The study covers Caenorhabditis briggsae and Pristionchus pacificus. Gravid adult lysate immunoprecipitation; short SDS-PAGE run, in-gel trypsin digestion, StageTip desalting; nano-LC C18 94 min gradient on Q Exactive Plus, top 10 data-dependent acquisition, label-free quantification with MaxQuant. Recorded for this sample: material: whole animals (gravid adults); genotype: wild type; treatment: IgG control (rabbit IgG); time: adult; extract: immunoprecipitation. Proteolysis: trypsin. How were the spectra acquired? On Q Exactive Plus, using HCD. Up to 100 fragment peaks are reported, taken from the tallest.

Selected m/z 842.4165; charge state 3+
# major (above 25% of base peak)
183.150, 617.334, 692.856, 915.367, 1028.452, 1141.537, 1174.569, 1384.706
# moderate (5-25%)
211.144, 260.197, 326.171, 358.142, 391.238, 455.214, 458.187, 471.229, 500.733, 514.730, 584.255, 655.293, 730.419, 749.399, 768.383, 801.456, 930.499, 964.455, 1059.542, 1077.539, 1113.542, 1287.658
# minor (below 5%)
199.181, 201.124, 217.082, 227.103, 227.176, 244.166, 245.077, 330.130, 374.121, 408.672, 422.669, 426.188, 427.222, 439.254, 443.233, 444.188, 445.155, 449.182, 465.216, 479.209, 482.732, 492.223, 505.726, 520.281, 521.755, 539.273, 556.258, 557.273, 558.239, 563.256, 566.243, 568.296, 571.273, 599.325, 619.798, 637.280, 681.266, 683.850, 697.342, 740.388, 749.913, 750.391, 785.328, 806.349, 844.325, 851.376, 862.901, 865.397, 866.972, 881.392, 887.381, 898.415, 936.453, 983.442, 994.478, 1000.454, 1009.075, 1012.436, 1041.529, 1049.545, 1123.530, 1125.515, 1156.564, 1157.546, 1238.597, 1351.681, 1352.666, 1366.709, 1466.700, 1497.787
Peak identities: y2 = 260.20 | y3 = 391.24 | y4 = 520.28 | y5 = 617.33 | y6 = 730.42 | y7 = 801.46 | y8 = 930.50 | y9 = 1059.54 | y10 = 1174.57 | y11 = 1287.66 | y12 = 1384.71 | y12^2 = 692.86 | y13 = 1497.79 | y13^2 = 749.40 | b4 = 566.24 | b5 = 681.27 | b6 = 844.33 | b6^2 = 422.67 | b7 = 915.37 | b7^2 = 458.19 | b8 = 1028.45 | b8^2 = 514.73 | b9 = 1141.54 | b9^2 = 571.27 | b10 = 1238.60 | b10^2 = 619.80 | b11 = 1351.68 | b12 = 1466.70 | b14^2 = 862.90 | b15^2 = 898.42 | y5-H2O = 599.33 | y9-H2O = 1041.53 | y9-NH3^2 = 521.76 | y10-H2O = 1156.56 | y10-NH3 = 1157.55 | y12-H2O^2 = 683.85 | y13-H2O^2 = 740.39 | b7-H2O^2 = 449.18 | b8-CH4SO = 964.46 | b8-H2O^2 = 505.73 | b9-CH4SO = 1077.54 | b9-H2O = 1123.53 | b17-H2O^2 = 994.48 | a8 = 1000.45 | a9 = 1113.54 | internal LP-CO = 183.15 | internal LL-CO = 199.18 | internal LP = 211.14 | internal DE-CO = 217.08 | internal PE = 227.10 | internal LL = 227.18 | internal DE = 245.08 | internal PID = 326.17 | internal EEA = 330.13 | internal PEM = 358.14 | internal DEE = 374.12 | internal LPID = 439.25 | internal DEEA = 445.16 | internal PIDE = 455.21 | internal IPEM = 471.23 | internal PIDEE = 584.26 | internal PIDEEA = 655.29
Potential peptides:
1. FRDM(+15.99)DYALLPIDEEAIPEMIK	0.99
Modifications: oxidation on M4
Molecular formula: C113H177N25O36S2
Bonds covered: 16 of 20
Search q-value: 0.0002
Neutral mass: 2524.228 Da
Stretches of unproven order: F1-M4, I20-K21